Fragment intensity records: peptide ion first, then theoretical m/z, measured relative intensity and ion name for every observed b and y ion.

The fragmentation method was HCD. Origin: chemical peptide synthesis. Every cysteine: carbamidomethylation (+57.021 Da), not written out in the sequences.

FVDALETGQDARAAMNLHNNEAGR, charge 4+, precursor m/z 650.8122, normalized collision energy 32
175.12 67 y1
232.14 44 y2
247.14 602 b2
303.18 139 y3
362.17 550 b3
399.19 351 y7(2+)
432.22 77 y4
433.21 168 y12(3+)
433.21 168 b4
455.73 104 y8(2+)
508.92 157 y14(3+)
512.75 67 y9(2+)
546.26 204 y5
547.26 85 y15(3+)
578.27 53 y10(2+)
608.96 252 y17(3+)
642.64 564 y18(3+)
649.31 46 y12(2+)
660.31 542 y6
685.65 914 y19(3+)
685.66 914 b19(3+)
723.35 723 y20(3+)
723.35 723 b14(2+)
723.68 746 b20(3+)
727.36 32 y13(2+)
747.03 335 y21(3+)
762.88 414 y14(2+)
776.38 48 b7
785.37 999 y22(3+)
797.36 358 y7
818.39 98 y23(3+)
820.39 124 y15(2+)
884.42 146 y16(2+)
910.45 60 y8
912.93 534 y17(2+)
963.45 977 y18(2+)
1024.49 65 y9
1027.97 644 y19(2+)
1027.99 644 b19(2+)
1084.52 132 y20(2+)
1085.01 102 b20(2+)

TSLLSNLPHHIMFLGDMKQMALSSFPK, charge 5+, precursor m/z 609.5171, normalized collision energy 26
147.11 104 y1
189.09 620 b2
244.17 630 y2
283.15 96 y5(2+)
302.17 231 b3
339.69 80 y6(2+)
391.23 111 y3
405.23 39 b11(3+)
415.26 92 b4
448.91 40 b12(3+)
478.27 232 y4
497.93 64 b13(3+)
518.27 44 y14(3+)
550.80 150 b10(2+)
565.30 993 y5
568.81 116 y10(2+)
607.34 318 b11(2+)
616.33 116 b6
634.33 356 y11(2+)
672.86 372 b12(2+)
678.38 579 y6
691.84 134 y12(2+)
694.35 49 y18(3+)
720.35 999 y13(2+)
722.04 104 b19(3+)
746.39 413 b13(2+)
749.42 244 y7
765.72 84 b20(3+)
772.39 500 y20(3+)
776.90 324 y14(2+)
848.10 68 y22(3+)
850.43 288 y15(2+)
877.11 612 y23(3+)
880.46 174 y8
888.96 71 b16(2+)
914.80 231 y24(3+)
954.48 69 b17(2+)
1008.52 81 y9
1018.53 62 b18(2+)

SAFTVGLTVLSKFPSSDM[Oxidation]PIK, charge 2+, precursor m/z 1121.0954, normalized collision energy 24
306.14 122 b3
357.25 539 y3
504.29 544 y4
506.26 164 b5
563.28 150 b6
676.37 251 b7
839.96 125 y15(2+)
876.48 252 b9
890.43 999 y8
968.53 167 y18(2+)
989.57 248 b10
1037.50 836 y9
1076.60 259 b11
1165.59 330 y10
1204.69 165 b12
1252.62 799 y11
1351.76 388 b13
1365.71 604 y12
1464.78 175 y13
1565.82 378 y14
1735.93 251 y16

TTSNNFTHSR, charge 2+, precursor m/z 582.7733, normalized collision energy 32
203.10 324 b2
262.15 326 y2
381.19 53 y6(2+)
399.21 296 y3
404.18 62 b4
438.21 149 y7(2+)
481.73 602 y8(2+)
500.26 580 y4
518.22 45 b5
532.25 425 y9(2+)
647.33 487 y5
761.37 460 y6
875.41 410 y7
903.40 33 b8
962.44 999 y8
1063.49 42 y9

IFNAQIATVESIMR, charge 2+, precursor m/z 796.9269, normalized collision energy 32
175.12 73 y1
261.16 200 b2
306.16 47 y2
375.20 263 b3
419.24 13 y3
446.24 143 b4
506.28 133 y4
574.30 96 b5
574.31 96 y10(2+)
635.32 173 y5
687.38 27 b6
734.39 134 y6
835.43 333 y7
906.47 999 y8
1019.56 597 y9
1147.61 337 y10
1218.65 218 y11
1332.69 241 y12
1479.76 9 y13

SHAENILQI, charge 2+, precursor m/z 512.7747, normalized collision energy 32
132.10 168 y1
225.10 113 b2
260.16 109 y2
296.14 100 b3
326.66 23 b6(2+)
425.18 72 b4
539.22 524 b5
652.30 999 b6
765.39 232 b7
893.45 32 b8

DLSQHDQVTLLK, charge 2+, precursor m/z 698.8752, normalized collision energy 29
147.11 586 y1
229.12 381 b2
260.20 644 y2
316.15 105 b3
373.28 220 y3
412.68 24 b7(2+)
444.21 43 b4
462.21 42 b8(2+)
474.33 311 y4
477.27 336 y8(2+)
512.74 195 b9(2+)
541.30 127 y9(2+)
569.28 77 b10(2+)
573.40 87 y5
581.27 207 b5
584.82 999 y10(2+)
625.82 26 b11(2+)
641.36 471 y11(2+)
696.29 188 b6
701.46 160 y6
816.48 394 y7
824.35 188 b7
923.42 287 b8
953.54 589 y8
1024.47 256 b9
1081.60 76 y9
1137.55 314 b10
1168.63 165 y10
1250.64 174 b11